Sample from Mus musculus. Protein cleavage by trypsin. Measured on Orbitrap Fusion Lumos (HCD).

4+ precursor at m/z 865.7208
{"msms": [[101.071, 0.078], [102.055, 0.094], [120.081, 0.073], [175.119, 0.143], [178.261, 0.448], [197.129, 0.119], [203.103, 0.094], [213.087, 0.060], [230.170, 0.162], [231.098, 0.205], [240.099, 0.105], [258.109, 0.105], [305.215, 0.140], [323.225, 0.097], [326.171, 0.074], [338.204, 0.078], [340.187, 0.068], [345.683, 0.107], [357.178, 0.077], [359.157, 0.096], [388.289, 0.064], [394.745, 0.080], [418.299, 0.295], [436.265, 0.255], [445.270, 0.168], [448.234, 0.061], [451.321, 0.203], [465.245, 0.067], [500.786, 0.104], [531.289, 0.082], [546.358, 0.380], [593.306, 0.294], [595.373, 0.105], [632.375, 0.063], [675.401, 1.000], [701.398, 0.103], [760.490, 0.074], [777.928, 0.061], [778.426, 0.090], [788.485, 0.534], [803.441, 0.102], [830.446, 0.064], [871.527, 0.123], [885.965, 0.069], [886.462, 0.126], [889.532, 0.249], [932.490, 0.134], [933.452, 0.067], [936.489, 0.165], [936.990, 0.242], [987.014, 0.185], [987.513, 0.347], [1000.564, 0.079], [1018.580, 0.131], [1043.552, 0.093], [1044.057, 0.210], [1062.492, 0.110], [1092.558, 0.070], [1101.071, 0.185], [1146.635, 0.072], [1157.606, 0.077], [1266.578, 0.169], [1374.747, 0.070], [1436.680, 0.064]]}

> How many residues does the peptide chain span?
Length: 23 residues.

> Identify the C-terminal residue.
R = arginine.

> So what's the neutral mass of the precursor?
That works out to 3458.854 Da: (m/z − 1.00728) × 4.

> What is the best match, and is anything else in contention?
(tmtpro)-IQEITEQLDITTSEYEK(tmtpro)EK(ac)LNER
Reliability: fairly confident, 90%

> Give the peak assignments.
{"immonium Q": 101.07, "immonium E": 102.06, "y(1)": 175.12, "TT internal": 203.10, "TE-H2O internal": 213.09, "TE internal": 231.10, "QE-H2O internal": 240.10, "QE internal": 258.11, "whole tag": 305.22, "QLD internal": 357.18, "TEQ internal": 359.16, "b(1)": 418.30, "y(4)": 531.29, "b(2)": 546.36, "b(3)": 675.40, "y(5)": 701.40, "a(4)": 760.49, "y(9)^2+": 777.93, "y(9)^2+ M+1": 778.43, "b(4)": 788.49, "y(6)": 830.45, "b(5)-H2O": 871.53, "y(11)^2+": 885.97, "y(11)^2+ M+1": 886.46, "b(5)": 889.53, "y(12)^2+": 936.49, "y(12)^2+ M+1": 936.99, "y(13)^2+": 987.01, "y(13)^2+ M+1": 987.51, "b(6)-H2O": 1000.56, "b(6)": 1018.58, "y(14)^2+": 1043.55, "y(14)^2+ M+1": 1044.06, "y(15)-NH3^2+": 1092.56, "y(15)^2+": 1101.07, "b(7)": 1146.64, "y(16)^2+": 1157.61, "b(9)": 1374.75}

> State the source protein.
60 kDa heat shock protein, mitochondrial (Hspd1, P63038), residues 371 to 393.

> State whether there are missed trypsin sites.
Uncut after K17; total 1.

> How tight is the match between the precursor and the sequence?
The calculated m/z comes out at 865.7142, for an error of +7.6 ppm.